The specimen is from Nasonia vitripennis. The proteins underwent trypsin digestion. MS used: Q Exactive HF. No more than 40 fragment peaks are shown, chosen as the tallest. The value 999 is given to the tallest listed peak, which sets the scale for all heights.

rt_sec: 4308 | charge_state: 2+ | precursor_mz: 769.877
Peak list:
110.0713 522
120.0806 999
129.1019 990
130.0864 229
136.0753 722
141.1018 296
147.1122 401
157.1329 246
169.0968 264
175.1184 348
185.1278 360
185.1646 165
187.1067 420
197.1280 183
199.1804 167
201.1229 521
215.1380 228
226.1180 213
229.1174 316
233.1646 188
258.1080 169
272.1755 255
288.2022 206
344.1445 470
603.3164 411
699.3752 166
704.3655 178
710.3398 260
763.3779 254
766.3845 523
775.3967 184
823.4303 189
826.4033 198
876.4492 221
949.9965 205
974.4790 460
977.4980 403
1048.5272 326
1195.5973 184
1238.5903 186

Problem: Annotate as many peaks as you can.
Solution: 147.1122 is y1, 603.3164 is y5, 704.3655 is y6, 775.3967 is y7, 876.4492 is y8, 977.4980 is y9, 1048.5272 is y10, 1195.5973 is y11, 229.1174 is b2, 344.1445 is b3, 129.1019 is y1-H2O, 130.0864 is y1-NH3, 201.1229 is a2, 120.0806 is imm F

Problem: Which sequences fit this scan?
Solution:
#1 DLDFATTATPVEMK (confidence 99%)

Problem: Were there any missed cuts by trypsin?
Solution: Count: 0.